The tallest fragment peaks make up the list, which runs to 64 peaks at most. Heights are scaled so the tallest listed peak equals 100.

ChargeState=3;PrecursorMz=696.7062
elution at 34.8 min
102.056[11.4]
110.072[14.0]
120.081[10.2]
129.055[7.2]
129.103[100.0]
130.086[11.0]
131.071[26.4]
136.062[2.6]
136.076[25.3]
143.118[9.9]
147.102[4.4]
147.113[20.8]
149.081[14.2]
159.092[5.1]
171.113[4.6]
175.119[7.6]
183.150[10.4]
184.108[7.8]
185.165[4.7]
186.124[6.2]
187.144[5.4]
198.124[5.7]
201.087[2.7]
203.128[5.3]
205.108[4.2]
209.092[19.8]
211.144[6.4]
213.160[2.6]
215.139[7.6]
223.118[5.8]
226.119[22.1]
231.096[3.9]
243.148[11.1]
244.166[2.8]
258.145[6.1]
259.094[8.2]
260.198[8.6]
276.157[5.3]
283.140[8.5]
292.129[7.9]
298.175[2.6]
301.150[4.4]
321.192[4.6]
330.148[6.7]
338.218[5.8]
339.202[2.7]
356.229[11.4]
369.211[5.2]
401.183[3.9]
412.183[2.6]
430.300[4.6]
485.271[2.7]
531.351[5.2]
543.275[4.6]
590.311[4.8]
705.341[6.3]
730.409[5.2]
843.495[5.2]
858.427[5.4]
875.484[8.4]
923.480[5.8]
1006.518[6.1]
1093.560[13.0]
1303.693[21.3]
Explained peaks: 147.113 [y1 +K] | 260.198 [y2 +L] | 187.144 [y3^2+ +L] | 430.300 [y4 +G] | 531.351 [y5 +T] | 875.484 [y8 +SEQ] | 1006.518 [y9 +M] | 1093.560 [y10 +S] | 1303.693 [y12 +PL] | 923.480 [y17^2+] | 243.148 [b2 +NK] | 356.229 [b3 +L] | 485.271 [b4 +E] | 858.427 [b16^2+] | 129.103 [y1-H2O] | 130.086 [y1-NH3] | 226.119 [b2-NH3] | 338.218 [b3-H2O] | 339.202 [b3-NH3] | 298.175 [internal PLS] | 301.150 [internal N(deam)GK] | 102.056 [immonium E]
Proposed peptides:
1) NKLEN(deam)GKPLSMSEQTGLLK | 0.95
Modified residues: deamidation on N5 | Molecular formula: C89H154N24O31S | Precursor mass error: +1.7 ppm | Matched intensity: 48% | Bond coverage: 12 of 18 | From protein: Zinc finger E-box-binding homeobox 2 (ZEB2, O60315) | Position in protein: 371-389 | Precursor neutral mass: 2087.097 Da

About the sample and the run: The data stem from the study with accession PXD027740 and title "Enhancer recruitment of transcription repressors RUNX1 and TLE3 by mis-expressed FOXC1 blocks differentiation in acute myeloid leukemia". In terms of species, the sample is from Homo sapiens. Recorded for this sample: strain: Fujioka; material: cultured cells, crosslinked nuclear lysate; clinical group: acute myeloid leukemia; treatment: FOXC1 antibody pull-down; extract: RIME immunoprecipitate. Peptides were generated by digestion with trypsin. Fragmentation by HCD; spectra measured on Q Exactive.